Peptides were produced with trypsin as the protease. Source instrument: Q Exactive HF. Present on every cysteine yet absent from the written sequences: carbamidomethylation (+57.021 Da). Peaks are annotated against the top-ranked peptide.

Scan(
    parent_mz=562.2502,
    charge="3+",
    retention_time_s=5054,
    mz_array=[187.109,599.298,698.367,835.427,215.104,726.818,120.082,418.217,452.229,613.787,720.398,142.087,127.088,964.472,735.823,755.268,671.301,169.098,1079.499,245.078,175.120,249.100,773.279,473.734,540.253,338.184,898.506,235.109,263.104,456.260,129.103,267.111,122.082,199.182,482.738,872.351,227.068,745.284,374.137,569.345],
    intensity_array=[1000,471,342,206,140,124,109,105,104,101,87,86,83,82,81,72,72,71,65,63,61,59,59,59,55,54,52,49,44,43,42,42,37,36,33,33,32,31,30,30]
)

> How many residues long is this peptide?
A total of 13 residues.

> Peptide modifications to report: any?
No modification to report.

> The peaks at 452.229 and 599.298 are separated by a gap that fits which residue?
Spacing 147.069 -> phenylalanine (F), residue mass 147.068.

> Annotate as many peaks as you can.
120.08	immonium F
175.12	y1
187.11	a2
215.10	b2
227.07	ED-18 internal
235.11	DF-28 internal
245.08	ED internal
249.10	EH-18 internal
263.10	DF internal
267.11	EH internal
338.18	y2
418.22	y6^2
452.23	y3
473.73	y7-18^2
482.74	y7^2
540.25	y8^2
599.30	y4
613.79	y9^2
671.30	y10^2
698.37	y5
726.82	y11-18^2
735.82	y11^2
835.43	y6
964.47	y7
1079.50	y8

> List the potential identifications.
  DVEDFDEHVFNYR - confident

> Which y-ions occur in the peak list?
y1, y2, y3, y4, y5, y6, y7, y8, y9, y10 and y11.

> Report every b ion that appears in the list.
b2.

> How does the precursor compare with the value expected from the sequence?
Calculated m/z 562.2461 implies an error of +7.3 ppm.